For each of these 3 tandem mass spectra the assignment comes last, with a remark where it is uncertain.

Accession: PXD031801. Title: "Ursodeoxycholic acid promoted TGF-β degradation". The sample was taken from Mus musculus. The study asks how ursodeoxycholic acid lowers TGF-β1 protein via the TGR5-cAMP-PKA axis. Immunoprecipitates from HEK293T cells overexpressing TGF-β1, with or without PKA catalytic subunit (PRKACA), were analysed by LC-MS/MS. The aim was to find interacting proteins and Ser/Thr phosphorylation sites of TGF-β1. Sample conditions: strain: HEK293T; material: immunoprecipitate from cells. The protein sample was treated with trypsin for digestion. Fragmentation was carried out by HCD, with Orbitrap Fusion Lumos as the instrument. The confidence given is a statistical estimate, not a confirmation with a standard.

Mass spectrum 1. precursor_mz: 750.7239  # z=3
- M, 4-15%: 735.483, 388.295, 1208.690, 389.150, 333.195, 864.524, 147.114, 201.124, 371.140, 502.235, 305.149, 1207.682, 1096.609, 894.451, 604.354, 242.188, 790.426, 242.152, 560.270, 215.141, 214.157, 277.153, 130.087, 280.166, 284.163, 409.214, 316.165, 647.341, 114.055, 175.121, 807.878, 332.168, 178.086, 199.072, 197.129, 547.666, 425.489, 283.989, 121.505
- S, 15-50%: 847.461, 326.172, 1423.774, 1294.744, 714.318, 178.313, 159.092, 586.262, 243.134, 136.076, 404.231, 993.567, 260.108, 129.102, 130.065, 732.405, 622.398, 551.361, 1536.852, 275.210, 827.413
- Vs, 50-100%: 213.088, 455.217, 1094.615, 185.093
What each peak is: [(147.114, "y1+"), (275.210, "y2+"), (388.295, "y3+"), (551.361, "y4+"), (622.398, "y5+"), (735.483, "y6+"), (864.524, "y7+"), (993.567, "y8+"), (1094.615, "y9+"), (604.354, "y10++"), (1294.744, "y11+"), (1423.774, "y12+"), (1536.852, "y13+"), (213.088, "b2+"), (326.172, "b3+"), (455.217, "b4+"), (586.262, "b5+"), (714.318, "b6+"), (129.102, "y1-H2O+"), (130.087, "y1-NH3+"), (185.093, "a2+"), (197.129, "internal LT-H2O"), (201.124, "internal SL"), (214.157, "internal QI-CO"), (215.141, "internal LT"), (242.152, "internal QI"), (242.188, "internal LK"), (243.134, "internal LE"), (260.108, "internal MQ"), (371.140, "internal EMQ-H2O"), (389.150, "internal EMQ"), (502.235, "internal LEMQ"), (136.076, "immonium Y")]
ID: (+26)-ADLEMQIESLTEELAYLKK (confidence 0.90)
Modifications: an acetaldehyde adduct on the N-terminus; Intensity explained: 66%; Backbone bonds with an ion: 17 of 18; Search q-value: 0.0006; Protein's organism: Homo sapiens; Neutral mass: 2249.150 Da

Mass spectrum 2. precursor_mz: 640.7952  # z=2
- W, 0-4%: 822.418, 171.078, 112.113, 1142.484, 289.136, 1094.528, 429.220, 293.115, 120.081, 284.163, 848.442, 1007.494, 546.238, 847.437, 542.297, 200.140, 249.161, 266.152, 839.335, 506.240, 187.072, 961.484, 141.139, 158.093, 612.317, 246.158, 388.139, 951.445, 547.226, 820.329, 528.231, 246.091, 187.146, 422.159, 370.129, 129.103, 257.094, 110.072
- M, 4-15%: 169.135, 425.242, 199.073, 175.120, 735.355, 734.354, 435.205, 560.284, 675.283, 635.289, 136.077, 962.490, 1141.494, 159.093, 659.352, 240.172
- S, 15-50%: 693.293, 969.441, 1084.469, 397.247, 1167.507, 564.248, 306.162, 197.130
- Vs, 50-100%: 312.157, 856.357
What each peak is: [(175.120, "y1+"), (306.162, "y2+"), (435.205, "y3+"), (564.248, "y4+"), (693.293, "y5+"), (856.357, "y6+"), (969.441, "y7+"), (1084.469, "y8+"), (1141.494, "y9+"), (197.130, "b2+"), (312.157, "b3+"), (425.242, "b4+"), (158.093, "y1-NH3+"), (289.136, "y2-NH3+"), (546.238, "y4-H2O+"), (547.226, "y4-NH3+"), (675.283, "y5-H2O+"), (839.335, "y6-NH3+"), (112.113, "a1+"), (169.135, "a2+"), (284.163, "a3+"), (397.247, "a4+"), (293.115, "internal YE"), (370.129, "internal EEE-H2O"), (388.139, "internal EEE"), (422.159, "internal YEE"), (136.077, "immonium Y")]
ID: (+26)-LGDLYEEEMR (confidence 0.90)
Modifications: an acetaldehyde adduct on the N-terminus; Intensity explained: 75%; Backbone bonds with an ion: 9 of 9; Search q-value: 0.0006; Protein's organism: Mus musculus; Neutral mass: 1279.576 Da

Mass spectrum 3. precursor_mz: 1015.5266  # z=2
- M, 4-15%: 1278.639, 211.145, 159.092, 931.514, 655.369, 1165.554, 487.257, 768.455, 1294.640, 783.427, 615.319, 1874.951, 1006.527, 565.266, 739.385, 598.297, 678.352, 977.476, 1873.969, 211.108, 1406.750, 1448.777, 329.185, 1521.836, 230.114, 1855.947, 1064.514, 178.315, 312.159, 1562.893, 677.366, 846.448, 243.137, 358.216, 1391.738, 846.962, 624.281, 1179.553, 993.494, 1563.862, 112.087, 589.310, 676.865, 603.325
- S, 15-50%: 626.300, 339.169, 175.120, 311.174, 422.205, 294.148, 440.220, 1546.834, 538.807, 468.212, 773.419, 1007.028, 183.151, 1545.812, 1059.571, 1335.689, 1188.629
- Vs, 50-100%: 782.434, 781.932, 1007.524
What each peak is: none
ID: unassigned
Neutral mass: 2029.039 Da